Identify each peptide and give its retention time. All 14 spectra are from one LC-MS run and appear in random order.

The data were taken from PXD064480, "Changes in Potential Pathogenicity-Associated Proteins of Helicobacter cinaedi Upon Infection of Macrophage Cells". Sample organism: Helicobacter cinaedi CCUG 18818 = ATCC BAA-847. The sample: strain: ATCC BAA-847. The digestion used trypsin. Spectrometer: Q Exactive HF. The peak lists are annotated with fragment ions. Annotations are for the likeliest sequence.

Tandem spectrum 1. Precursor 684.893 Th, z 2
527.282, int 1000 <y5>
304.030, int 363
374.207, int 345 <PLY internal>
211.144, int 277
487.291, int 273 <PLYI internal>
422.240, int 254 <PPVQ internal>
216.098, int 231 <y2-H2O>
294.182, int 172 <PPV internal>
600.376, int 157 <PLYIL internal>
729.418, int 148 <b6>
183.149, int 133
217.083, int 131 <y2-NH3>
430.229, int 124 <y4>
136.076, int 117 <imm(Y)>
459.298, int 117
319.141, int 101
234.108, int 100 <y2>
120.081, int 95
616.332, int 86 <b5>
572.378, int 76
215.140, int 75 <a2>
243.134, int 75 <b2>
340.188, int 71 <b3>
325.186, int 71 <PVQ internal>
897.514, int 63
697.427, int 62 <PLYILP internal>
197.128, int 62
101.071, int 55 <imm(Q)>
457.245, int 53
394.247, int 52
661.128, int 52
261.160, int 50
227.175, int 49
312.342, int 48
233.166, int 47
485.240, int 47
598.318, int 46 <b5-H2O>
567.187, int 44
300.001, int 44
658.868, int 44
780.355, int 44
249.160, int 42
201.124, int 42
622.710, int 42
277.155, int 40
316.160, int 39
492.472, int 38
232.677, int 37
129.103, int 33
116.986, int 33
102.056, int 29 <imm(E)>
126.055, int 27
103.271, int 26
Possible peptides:
* IEPLYILPPVQS (confidence 99%)
Retention time: 121.5 min

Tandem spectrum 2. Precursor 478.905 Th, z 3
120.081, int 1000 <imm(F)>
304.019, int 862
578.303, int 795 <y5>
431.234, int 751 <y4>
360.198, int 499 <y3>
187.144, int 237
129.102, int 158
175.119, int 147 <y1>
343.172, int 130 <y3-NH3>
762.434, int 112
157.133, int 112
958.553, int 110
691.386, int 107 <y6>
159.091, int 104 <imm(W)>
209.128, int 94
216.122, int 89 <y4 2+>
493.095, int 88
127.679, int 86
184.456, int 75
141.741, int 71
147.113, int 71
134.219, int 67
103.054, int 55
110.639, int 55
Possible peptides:
* LEDWEALFAGQR (confidence 99%)
Retention time: 115.2 min

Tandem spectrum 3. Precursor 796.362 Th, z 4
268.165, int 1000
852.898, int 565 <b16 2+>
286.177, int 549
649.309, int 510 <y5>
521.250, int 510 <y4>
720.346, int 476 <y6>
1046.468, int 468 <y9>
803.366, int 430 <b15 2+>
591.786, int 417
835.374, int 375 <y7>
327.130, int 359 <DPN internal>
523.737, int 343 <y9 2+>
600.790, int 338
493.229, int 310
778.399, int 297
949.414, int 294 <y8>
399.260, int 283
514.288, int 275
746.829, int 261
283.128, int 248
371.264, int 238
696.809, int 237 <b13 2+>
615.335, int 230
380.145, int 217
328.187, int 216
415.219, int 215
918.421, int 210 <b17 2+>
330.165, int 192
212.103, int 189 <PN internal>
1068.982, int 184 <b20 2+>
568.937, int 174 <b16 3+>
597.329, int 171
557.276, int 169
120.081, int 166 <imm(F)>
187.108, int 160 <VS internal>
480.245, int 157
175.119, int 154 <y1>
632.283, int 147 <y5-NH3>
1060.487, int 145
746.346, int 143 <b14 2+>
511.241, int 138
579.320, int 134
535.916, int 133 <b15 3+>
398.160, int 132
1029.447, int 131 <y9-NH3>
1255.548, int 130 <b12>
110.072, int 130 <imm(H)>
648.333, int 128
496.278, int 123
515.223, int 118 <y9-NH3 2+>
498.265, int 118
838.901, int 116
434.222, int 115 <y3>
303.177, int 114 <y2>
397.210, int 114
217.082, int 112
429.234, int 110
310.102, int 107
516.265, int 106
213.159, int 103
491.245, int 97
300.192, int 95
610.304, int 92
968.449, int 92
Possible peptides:
* IPC(+57.02)FGHTGDGNVHVNVMVSDPNDAQSMQR (confidence 99%)
Retention time: 83.6 min

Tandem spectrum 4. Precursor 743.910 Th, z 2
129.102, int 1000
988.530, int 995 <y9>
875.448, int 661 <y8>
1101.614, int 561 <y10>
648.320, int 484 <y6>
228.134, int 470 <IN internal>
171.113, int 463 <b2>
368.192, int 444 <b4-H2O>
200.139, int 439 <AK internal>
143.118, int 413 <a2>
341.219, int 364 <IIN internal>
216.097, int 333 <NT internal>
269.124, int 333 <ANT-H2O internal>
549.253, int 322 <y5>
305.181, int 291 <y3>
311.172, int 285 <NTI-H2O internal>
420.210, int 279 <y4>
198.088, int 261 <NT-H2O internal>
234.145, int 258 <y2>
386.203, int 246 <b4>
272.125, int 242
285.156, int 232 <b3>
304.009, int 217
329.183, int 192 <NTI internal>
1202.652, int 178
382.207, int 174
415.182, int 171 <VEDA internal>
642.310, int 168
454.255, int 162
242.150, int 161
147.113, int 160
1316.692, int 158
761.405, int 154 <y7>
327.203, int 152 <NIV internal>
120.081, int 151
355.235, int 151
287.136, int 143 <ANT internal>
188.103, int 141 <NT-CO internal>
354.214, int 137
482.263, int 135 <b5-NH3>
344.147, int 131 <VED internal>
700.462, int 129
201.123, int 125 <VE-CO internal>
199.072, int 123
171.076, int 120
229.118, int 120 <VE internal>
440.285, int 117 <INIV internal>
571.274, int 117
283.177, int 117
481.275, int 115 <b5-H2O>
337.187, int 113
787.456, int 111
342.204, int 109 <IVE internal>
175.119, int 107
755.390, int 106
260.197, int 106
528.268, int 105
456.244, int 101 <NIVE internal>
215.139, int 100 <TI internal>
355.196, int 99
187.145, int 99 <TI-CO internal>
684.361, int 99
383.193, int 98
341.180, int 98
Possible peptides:
* VANTIINIVEDAKS (confidence 99%)
Retention time: 100.5 min

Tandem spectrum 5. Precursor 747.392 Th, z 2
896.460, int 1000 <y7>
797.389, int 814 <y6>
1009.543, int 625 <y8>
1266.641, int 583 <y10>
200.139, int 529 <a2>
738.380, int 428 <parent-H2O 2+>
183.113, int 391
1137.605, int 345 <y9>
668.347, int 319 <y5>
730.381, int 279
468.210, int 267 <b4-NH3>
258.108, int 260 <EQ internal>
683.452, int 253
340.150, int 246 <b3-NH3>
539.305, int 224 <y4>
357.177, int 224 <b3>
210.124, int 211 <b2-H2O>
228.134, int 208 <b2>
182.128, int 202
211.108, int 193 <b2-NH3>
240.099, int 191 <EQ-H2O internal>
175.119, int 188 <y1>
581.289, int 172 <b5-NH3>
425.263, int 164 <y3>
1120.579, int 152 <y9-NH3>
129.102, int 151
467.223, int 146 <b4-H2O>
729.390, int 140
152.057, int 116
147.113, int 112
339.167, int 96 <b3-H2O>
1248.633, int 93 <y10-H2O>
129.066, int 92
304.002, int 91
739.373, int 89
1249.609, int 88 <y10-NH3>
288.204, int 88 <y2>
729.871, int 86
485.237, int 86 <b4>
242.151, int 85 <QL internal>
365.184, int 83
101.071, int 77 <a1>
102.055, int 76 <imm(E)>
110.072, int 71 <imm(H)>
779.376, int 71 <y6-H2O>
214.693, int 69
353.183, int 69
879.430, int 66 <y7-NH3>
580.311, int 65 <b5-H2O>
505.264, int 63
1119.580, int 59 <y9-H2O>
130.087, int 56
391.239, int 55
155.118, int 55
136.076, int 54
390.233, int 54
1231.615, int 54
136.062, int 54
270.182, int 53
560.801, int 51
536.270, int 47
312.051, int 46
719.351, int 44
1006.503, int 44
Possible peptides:
* QVEQLVEENHLR (confidence 99%)
Retention time: 55.4 min

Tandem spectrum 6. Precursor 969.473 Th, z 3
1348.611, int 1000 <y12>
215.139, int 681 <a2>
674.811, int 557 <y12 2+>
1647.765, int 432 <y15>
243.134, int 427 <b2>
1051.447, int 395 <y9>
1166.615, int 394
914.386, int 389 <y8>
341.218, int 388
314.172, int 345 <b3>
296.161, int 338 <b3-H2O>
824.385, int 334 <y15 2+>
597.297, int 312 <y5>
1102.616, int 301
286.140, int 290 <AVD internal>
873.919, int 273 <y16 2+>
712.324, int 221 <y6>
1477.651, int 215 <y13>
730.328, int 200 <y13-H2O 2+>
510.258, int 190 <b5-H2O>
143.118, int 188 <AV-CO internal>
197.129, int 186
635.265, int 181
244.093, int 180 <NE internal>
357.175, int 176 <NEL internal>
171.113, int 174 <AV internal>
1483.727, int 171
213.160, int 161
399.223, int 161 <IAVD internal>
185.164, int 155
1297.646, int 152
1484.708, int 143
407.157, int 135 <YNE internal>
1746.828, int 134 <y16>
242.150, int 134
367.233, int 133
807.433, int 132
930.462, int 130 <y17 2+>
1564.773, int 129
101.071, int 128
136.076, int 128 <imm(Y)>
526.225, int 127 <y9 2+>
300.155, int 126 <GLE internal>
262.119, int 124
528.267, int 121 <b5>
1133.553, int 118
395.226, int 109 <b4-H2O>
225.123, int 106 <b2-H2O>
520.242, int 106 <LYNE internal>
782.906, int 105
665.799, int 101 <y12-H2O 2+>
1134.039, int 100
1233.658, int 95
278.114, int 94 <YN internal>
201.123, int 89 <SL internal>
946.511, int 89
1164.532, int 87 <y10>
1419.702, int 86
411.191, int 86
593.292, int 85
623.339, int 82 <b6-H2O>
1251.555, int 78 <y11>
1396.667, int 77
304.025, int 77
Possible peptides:
* EIAVDLYNELVGLEPSLHSDDYTTGR (confidence 99%)
Probably mixed in: VLQLGEMPYVTLADM(+15.99)LK/2 at m/z 969.01, with b2 at 213.160, b3 at 341.218, y5 at 593.292, y7 at 807.433, y10 at 1166.615, y11 at 1297.646, y13 at 1483.727
Retention time: 120.5 min

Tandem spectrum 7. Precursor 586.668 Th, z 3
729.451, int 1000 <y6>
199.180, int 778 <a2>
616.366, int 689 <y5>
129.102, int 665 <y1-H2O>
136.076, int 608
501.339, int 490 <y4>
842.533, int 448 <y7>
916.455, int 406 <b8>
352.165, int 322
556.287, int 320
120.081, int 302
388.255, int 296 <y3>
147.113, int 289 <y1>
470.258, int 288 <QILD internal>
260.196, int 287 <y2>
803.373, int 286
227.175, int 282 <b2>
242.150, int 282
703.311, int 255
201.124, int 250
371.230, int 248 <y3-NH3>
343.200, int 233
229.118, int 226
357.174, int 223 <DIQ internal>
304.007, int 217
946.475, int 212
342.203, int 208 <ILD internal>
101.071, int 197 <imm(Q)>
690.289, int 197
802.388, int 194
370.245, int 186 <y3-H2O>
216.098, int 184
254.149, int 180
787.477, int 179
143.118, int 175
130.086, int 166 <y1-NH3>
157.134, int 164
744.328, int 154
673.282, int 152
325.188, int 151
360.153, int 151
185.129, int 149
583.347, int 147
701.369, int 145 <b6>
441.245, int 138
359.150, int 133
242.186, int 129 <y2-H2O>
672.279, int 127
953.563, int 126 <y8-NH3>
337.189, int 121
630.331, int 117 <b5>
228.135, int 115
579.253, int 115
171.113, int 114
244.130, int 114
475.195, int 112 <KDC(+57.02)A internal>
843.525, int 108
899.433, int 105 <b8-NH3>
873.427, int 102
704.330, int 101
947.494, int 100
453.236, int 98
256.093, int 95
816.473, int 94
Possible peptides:
* ILKDC(+57.02)ASQILDIQLK (confidence 99%)
Retention time: 98.4 min

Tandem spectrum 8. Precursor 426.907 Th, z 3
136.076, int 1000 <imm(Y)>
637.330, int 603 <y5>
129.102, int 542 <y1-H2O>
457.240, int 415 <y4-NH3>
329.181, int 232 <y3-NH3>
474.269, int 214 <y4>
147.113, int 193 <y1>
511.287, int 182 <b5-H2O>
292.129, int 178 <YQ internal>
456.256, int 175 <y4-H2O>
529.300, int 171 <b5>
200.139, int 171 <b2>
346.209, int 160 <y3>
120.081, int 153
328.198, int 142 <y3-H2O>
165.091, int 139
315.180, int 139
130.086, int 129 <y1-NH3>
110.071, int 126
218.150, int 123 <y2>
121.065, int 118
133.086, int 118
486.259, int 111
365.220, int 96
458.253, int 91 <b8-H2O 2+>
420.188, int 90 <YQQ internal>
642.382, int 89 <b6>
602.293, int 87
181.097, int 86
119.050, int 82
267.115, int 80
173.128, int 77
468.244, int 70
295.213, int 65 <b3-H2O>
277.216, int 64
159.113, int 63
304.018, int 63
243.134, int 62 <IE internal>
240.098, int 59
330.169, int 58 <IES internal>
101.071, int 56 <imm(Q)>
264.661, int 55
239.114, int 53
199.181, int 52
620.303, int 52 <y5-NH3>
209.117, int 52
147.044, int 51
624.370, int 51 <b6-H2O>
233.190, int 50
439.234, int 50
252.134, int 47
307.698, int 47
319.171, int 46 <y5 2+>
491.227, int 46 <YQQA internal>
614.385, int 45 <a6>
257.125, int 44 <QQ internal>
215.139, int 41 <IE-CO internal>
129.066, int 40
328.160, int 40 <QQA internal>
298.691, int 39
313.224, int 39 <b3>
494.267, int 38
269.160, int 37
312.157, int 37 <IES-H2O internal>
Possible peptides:
* AKIESIYQQAK (confidence 99%)
Retention time: 43.3 min

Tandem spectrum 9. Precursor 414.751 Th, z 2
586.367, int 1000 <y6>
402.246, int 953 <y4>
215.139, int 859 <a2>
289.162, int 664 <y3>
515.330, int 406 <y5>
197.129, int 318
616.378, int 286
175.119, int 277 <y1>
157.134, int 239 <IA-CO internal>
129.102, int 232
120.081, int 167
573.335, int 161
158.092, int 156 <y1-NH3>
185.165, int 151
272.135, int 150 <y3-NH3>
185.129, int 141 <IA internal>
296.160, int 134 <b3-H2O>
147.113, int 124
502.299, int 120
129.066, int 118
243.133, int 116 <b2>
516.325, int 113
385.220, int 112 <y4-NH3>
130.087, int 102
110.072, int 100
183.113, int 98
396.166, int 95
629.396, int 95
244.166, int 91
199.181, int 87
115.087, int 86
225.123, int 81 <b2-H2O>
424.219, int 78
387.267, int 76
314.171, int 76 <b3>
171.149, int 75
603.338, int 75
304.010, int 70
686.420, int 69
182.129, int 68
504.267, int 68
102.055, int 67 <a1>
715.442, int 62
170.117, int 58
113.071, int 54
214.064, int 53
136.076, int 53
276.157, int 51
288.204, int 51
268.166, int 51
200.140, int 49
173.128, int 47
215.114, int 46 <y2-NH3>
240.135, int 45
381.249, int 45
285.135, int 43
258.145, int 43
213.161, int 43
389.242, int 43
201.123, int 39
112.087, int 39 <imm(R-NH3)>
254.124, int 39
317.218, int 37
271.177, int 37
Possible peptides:
* EIALLGGR (confidence 99%)
Retention time: 69.7 min

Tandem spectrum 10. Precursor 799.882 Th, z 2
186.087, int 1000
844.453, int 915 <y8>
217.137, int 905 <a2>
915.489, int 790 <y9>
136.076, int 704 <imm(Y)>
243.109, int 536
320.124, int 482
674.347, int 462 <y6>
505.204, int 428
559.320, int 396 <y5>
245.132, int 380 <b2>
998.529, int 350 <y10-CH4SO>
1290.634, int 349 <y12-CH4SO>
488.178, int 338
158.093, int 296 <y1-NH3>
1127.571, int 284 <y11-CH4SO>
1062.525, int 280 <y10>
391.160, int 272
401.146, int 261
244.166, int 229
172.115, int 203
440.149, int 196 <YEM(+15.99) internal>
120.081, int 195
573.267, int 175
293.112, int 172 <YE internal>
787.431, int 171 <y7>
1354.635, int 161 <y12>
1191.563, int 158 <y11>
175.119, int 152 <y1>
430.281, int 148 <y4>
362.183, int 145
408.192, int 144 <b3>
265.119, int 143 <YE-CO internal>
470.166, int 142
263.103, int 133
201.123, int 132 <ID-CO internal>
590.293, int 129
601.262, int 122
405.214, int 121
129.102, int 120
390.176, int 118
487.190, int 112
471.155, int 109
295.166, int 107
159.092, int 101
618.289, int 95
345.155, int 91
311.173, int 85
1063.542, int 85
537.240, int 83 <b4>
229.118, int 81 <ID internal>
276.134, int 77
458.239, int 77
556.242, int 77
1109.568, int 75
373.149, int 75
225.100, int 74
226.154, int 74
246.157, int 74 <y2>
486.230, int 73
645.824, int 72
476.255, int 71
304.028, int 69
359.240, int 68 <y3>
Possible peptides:
* MIYEM(+15.99)AGIDEALAR (confidence 99%)
Retention time: 91.9 min

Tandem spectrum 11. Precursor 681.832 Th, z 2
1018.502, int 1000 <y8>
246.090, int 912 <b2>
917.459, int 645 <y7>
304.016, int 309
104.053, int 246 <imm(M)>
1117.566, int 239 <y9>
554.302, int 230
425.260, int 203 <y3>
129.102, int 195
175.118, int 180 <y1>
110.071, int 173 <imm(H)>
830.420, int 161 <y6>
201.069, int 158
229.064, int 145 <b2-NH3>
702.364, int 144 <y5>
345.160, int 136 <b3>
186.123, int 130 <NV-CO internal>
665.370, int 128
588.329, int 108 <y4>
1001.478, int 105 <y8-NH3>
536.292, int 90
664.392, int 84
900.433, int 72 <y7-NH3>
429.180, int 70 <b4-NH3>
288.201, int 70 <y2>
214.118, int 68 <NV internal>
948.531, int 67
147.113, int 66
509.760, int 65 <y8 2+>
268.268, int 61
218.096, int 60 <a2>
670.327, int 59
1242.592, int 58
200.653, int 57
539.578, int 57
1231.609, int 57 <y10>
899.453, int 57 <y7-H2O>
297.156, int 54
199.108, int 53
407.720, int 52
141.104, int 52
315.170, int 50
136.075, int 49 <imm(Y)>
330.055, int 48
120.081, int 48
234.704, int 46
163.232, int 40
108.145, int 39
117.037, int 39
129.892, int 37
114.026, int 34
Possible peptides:
* MNVTSQNYHIR (confidence 99%)
Retention time: 45.2 min

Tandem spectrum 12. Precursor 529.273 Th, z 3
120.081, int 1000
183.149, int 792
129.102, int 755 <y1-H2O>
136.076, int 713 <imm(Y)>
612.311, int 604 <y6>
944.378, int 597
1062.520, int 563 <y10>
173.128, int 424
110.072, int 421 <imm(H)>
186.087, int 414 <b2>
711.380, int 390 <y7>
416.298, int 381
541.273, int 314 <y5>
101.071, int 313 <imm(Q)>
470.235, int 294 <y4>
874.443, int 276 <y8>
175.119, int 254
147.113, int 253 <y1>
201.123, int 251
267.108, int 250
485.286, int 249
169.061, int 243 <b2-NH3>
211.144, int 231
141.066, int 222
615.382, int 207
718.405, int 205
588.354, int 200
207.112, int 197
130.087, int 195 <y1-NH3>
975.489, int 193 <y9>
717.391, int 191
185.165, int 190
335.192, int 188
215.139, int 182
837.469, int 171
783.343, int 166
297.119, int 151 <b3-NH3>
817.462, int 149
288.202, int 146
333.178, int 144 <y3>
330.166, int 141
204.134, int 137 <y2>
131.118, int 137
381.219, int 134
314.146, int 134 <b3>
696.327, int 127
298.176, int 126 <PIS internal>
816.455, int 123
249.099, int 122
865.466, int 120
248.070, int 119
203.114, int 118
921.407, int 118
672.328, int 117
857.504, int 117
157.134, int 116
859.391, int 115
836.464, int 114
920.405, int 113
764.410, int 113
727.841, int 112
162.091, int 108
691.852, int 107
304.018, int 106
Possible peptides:
* ANQPISTYVAAHEGK (confidence 99%)
Retention time: 50.9 min

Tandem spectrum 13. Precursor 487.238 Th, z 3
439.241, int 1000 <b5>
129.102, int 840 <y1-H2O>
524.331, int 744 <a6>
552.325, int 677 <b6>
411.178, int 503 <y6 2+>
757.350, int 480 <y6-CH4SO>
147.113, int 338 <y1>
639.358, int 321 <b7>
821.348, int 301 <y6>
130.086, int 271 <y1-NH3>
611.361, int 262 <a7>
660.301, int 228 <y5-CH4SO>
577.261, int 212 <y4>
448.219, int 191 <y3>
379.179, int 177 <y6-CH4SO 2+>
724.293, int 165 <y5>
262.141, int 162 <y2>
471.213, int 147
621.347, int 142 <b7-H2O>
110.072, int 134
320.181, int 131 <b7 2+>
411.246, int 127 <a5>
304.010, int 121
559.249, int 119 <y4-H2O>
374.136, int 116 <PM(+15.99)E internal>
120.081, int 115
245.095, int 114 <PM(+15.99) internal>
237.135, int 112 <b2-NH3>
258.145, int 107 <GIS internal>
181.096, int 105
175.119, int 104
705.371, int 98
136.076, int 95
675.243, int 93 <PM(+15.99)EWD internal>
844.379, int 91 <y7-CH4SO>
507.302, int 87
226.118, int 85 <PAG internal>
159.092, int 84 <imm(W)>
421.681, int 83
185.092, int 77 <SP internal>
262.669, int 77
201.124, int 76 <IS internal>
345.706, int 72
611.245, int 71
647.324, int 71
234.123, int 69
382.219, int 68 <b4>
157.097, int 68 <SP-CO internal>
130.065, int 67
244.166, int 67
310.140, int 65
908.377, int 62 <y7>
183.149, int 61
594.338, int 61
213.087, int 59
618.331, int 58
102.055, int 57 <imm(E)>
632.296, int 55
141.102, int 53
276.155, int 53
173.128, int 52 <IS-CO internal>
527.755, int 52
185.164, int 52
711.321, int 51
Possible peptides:
* RPAGGISPM(+15.99)EWDK (confidence 99%)
Retention time: 50.4 min

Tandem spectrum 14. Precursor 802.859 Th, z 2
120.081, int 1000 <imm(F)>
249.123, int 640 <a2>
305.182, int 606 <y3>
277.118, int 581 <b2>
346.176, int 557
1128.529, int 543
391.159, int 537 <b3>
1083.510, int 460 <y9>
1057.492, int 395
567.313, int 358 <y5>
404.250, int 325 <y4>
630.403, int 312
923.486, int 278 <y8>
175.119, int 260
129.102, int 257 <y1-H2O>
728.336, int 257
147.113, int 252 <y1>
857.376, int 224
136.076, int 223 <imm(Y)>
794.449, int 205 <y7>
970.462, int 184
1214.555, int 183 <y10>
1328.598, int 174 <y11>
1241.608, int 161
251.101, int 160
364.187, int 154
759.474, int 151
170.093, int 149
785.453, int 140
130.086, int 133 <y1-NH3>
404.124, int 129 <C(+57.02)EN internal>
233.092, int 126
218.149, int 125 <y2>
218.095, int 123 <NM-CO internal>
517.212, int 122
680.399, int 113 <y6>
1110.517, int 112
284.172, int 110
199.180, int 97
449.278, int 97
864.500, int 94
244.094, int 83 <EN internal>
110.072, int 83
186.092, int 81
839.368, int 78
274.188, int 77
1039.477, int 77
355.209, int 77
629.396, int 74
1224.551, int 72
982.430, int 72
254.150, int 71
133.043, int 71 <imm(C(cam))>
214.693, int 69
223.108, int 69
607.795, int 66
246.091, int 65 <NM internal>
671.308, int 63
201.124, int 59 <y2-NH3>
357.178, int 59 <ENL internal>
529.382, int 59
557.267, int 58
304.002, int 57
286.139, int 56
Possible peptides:
* FENMC(+57.02)ENLYVSAK (confidence 99%)
Probably mixed in: YSLIASLEGNSDAHK/2 at m/z 802.90, with b2 at 251.101, y2 at 284.172, y3 at 355.209, b3 at 364.187, y5 at 557.267, y6 at 671.308, y7 at 728.336, y8 at 857.376, y9 at 970.462, y10 at 1057.492, y11 at 1128.529, y12 at 1241.608
Retention time: 79.5 min